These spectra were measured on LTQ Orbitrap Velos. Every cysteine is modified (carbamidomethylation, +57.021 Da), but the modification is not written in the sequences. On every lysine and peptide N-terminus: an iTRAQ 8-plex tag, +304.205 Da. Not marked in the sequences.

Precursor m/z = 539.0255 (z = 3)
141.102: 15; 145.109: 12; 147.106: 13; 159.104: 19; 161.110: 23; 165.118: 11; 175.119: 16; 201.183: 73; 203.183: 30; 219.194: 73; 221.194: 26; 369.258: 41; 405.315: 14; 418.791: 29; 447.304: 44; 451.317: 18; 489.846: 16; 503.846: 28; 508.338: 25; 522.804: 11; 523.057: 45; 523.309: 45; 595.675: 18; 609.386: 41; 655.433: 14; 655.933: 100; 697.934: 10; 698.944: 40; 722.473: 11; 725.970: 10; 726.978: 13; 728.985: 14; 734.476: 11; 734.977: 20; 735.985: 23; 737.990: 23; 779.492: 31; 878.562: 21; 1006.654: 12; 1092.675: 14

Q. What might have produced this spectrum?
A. KVGITGK
ID confidence: confident

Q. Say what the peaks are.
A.
- 451.32: y1
- 508.34: y2
- 609.39: y3
- 722.47: y4
- 779.49: y5
- 878.56: y6
- 369.26: b1++
- 418.79: b2++
- 447.30: b3++
- 503.85: b4++

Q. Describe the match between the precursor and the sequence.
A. By calculation the m/z is 539.0272, which means an error of -3.1 ppm.